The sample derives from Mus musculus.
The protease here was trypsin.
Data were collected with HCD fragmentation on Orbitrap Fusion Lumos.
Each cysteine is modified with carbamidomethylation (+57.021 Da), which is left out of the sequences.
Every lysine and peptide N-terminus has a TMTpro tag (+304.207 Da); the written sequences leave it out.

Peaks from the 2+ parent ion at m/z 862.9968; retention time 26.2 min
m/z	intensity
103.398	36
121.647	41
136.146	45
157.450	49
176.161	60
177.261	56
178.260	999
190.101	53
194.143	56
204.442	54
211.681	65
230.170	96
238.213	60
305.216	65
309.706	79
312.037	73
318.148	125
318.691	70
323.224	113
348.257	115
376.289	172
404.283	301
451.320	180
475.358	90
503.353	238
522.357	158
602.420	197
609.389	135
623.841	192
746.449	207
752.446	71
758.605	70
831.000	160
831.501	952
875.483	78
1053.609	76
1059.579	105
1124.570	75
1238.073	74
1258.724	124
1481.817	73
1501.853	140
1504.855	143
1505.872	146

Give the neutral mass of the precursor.
By the relation M = (m/z − 1.00728) × 2, M is 1723.979 Da.

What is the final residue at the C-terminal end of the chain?
Lysine, symbol K.

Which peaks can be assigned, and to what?
305.216 tag ion; 376.289 a1; 404.283 b1; 451.320 y1; 475.358 a2; 503.353 b2; 522.357 y2; 602.420 b3; 609.389 y3; 746.449 y4; 831.000 precursor-CH4SO^2+; 1059.579 y7-CH4SO

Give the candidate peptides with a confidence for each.
VVVTM(+15.99)EHSAK
ID confidence: very strong

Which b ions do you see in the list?
b1, b2 and b3.

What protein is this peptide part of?
Succinyl-CoA:3-ketoacid coenzyme A transferase 1, mitochondrial (Oxct1, Q9D0K2), residues 437 to 446.

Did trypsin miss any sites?
No site was missed.